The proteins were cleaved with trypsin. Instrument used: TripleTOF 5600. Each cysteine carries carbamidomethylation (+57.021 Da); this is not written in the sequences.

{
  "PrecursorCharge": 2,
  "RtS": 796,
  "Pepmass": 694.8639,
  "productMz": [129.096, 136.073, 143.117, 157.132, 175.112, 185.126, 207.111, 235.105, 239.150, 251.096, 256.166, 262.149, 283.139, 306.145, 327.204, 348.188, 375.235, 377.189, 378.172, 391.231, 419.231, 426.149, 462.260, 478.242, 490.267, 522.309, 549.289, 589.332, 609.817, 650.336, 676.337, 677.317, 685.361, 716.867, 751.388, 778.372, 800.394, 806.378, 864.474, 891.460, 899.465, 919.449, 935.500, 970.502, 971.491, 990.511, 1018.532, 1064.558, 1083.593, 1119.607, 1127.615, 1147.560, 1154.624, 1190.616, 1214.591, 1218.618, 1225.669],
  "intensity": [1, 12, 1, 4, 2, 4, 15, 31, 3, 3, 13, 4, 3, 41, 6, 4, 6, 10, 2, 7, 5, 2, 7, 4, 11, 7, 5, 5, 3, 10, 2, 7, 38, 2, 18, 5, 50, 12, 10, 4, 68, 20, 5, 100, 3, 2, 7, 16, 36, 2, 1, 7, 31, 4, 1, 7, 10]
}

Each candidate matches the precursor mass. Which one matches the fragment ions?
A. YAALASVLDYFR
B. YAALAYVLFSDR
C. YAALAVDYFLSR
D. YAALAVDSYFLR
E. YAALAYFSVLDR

Choice C, YAALAVDYFLSR.

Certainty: confident, 99%
Peak identities:
immonium Y	136.073
a_2	207.111
b_2	235.105
int(AAL)	256.166
y_2	262.149
b_3	306.145
int(AALA)	327.204
y_3	375.235
b_4	419.231
b_5	490.267
y_4	522.309
b_6	589.332
y_5	685.361
y_6	800.394
y_7	899.465
y_8	970.502
y_9	1083.593
y_10	1154.624
b_11	1214.591
y_11	1225.669